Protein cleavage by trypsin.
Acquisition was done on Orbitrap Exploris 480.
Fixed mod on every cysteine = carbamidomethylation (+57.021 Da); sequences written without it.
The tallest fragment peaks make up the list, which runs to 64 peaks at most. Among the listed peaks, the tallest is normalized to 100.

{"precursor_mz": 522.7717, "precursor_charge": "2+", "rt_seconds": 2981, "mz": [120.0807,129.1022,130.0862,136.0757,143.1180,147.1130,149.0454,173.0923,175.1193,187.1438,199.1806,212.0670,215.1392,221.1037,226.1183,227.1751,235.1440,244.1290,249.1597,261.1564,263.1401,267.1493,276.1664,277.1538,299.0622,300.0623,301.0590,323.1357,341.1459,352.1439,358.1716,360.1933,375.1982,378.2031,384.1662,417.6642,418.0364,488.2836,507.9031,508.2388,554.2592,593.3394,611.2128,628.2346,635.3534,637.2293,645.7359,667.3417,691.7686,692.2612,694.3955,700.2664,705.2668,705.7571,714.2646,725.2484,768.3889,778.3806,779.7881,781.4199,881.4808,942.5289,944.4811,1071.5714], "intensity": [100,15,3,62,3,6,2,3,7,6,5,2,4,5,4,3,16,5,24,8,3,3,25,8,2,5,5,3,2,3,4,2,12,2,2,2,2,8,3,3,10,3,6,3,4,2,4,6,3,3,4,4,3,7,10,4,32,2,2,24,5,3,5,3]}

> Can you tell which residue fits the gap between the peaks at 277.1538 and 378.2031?
The residue mass of threonine (T) is 101.0477, which matches the gap of 101.0493.

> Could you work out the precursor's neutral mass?
In daltons, 1043.529, from (m/z − 1.00728) × 2.

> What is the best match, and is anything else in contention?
{"YLTLYDTR": "99%"}

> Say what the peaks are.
{"136.0757": "Y immonium", "175.1193": "y1+", "249.1597": "a2+", "276.1664": "y2+", "277.1538": "b2+", "360.1933": "b3-H2O+", "378.2031": "b3+", "554.2592": "y4+", "667.3417": "y5+", "768.3889": "y6+", "881.4808": "y7+"}

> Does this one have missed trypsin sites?
Zero.

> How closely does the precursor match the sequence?
m/z (calc) = 522.7717; error = +0.1 ppm.

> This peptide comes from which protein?
Endonuclease domain-containing 1 protein (A0A8P4KIP4), residues 80 to 87; number of other genes with the same peptide: 2.